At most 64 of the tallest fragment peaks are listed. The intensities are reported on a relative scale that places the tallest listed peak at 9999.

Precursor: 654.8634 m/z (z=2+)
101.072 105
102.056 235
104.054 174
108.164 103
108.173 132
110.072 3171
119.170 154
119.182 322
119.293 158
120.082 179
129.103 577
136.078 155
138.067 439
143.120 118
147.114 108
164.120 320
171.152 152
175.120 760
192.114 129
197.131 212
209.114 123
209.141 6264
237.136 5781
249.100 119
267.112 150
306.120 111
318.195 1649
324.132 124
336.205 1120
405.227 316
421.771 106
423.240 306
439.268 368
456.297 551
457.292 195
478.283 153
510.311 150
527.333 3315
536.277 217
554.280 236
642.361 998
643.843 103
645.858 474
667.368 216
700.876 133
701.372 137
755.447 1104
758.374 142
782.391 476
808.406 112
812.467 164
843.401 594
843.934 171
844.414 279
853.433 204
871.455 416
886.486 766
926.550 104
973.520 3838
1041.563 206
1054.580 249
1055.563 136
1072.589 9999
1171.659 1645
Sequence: HVVSMLDAPALR - very high, 99%
PTMs: none
Precursor error: +7.8 ppm
Explained intensity: 86%
Backbone bonds with an ion: 9 of 11
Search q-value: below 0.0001
From protein: Formate-dependent phosphoribosylglycinamide formyltransferase (purT, A0A4P6HHF1)
Location: 57-68
Neutral mass: 1307.712 Da
Order not fixed by the main ion series: P9-L11
Interpreted peaks: 104.05 -> immonium M; 110.07 -> immonium H; 175.12 -> y1; 209.14 -> a2; 237.14 -> b2; 318.20 -> b3-18; 336.21 -> b3; 405.23 -> b4-18; 423.24 -> b4; 439.27 -> y4-17; 456.30 -> y4; 510.31 -> y5-17; 527.33 -> y5; 554.28 -> b5; 642.36 -> y6; 645.86 -> parent-18^2; 667.37 -> b6; 755.45 -> y7; 782.39 -> b7; 853.43 -> b8; 886.49 -> y8; 973.52 -> y9; 1054.58 -> y10-18; 1055.56 -> y10-17; 1072.59 -> y10; 1171.66 -> y11

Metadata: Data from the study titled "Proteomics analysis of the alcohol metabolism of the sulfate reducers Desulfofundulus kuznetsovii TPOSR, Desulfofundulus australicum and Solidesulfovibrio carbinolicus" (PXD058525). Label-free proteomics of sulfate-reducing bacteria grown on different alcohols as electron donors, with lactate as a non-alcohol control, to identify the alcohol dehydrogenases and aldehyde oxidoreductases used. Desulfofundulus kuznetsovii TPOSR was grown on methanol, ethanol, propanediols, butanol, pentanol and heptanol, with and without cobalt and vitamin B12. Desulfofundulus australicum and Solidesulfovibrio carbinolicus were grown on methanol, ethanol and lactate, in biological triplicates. The sample: material: cells; genotype: wild type; treatment: electron donor: ethanol; dose: 20 mM; medium: sulfate basal medium with cobalt and vitamin B12; time: mid-exponential phase. The proteins had been digested by trypsin. Fragment spectra were generated by HCD and measured on Orbitrap Exploris 480.